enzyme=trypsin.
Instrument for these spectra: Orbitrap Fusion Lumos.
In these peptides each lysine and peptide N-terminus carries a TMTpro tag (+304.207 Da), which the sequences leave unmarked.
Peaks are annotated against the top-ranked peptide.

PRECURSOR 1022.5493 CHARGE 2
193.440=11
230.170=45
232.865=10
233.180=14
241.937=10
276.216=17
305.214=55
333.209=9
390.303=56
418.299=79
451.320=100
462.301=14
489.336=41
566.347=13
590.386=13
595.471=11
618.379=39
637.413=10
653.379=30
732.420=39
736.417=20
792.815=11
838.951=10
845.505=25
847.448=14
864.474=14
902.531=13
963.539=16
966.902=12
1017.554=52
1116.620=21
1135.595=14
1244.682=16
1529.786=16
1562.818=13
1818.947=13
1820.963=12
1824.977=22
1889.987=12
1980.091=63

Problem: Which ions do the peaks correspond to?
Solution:
- y1, 451.320
- y2, 566.347
- y3, 653.379
- b1, 418.299
- b2, 489.336
- b3, 618.379
- b4, 732.420
- b5, 845.505
- b6, 902.531
- b7, 1017.554
- b8, 1116.620
- b9, 1244.682
- y4-CH4SO, 736.417
- y5-CH4SO, 864.474
- y6-CH4SO, 963.539
- y8-CH4SO, 1135.595
- b12-CH4SO, 1529.786
- a1, 390.303
- a3, 590.386
- tag ion, 305.214

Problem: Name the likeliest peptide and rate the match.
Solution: IAENLGDVQM(ox)SDK
Confidence: very strong

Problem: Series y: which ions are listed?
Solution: y1, y2 and y3.

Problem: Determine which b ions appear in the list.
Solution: b1, b2, b3, b4, b5, b6, b7, b8 and b9.

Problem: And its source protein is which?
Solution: Mitochondrial disaggregase (Clpb, Q60649), residues 491 to 503.

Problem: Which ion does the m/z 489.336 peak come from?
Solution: The identity of the m/z 489.336 peak is b2: the first 2 residues (IA), charge 1+.